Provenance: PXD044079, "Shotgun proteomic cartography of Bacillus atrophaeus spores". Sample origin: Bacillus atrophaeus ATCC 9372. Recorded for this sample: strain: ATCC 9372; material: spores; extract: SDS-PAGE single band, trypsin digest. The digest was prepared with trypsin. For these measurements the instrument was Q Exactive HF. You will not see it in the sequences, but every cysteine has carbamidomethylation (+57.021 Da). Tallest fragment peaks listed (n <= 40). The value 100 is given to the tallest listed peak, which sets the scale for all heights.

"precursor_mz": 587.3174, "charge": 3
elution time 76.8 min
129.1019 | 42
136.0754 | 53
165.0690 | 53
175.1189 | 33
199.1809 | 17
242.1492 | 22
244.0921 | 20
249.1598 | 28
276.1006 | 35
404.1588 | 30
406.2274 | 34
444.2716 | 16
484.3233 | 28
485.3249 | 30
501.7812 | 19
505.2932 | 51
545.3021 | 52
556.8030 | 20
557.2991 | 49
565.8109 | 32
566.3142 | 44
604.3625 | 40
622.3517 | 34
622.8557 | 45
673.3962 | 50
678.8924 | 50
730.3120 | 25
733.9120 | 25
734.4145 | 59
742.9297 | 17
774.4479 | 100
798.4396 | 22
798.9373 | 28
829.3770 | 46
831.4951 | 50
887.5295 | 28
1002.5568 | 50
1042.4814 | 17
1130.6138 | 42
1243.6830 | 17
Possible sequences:
1. M(ox)QQLIQDITKEQLR (confident, 99%)
Elemental formula: C74H130N22O25S
Theoretical neutral mass: 1758.9298 Da
Taxon: Bacillus atrophaeus
Peak annotations: 175.1189: y1 | 545.3021: y4 | 673.3962: y5 | 774.4479: y6 | 887.5295: y7 | 444.2716: y7^2+ | 1002.5568: y8 | 501.7812: y8^2+ | 1130.6138: y9 | 565.8109: y9^2+ | 622.3517: y10^2+ | 678.8924: y11^2+ | 742.9297: y12^2+ | 276.1006: b2 | 404.1588: b3 | 556.8030: y9-H2O^2+ | 557.2991: y9-NH3^2+ | 733.9120: y12-H2O^2+ | 734.4145: y12-NH3^2+ | 798.4396: y13-NH3^2+ | 242.1492: int(QL) | 244.0921: int(QD) | 566.3142: y9^2+ M+1 | 622.8557: y10^2+ M+1 | 798.9373: y13-NH3^2+ M+1